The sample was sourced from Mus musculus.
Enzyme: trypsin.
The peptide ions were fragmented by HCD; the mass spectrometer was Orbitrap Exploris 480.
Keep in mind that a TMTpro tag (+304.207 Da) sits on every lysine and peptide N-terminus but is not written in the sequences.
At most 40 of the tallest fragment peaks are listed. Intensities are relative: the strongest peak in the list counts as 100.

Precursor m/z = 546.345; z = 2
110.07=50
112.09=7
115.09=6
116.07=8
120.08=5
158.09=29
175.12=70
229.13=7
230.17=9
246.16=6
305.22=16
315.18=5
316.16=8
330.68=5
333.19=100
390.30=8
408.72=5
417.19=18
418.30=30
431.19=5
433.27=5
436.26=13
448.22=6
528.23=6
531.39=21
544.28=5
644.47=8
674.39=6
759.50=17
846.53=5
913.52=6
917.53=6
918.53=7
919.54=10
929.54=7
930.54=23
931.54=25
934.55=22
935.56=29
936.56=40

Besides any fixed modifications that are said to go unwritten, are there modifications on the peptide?
Negative.

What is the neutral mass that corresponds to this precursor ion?
A neutral mass of 1090.675 Da follows from (m/z − 1.00728) × 2.

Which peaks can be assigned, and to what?
175.12,y1 +R
246.16,y2 +A
333.19,y3 +S
448.22,y4 +D
674.39,y6 +IL
418.30,b1 +L
531.39,b2 +I
644.47,b3 +L
759.50,b4 +D
846.53,b5 +S
158.09,y1-NH3
229.13,y2-NH3
315.18,y3-H2O
316.16,y3-NH3
431.19,y4-NH3
544.28,y5-NH3
390.30,a1
112.09,imm R-NH3
305.22,whole tag

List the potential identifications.
1) LILDSAR - 0.99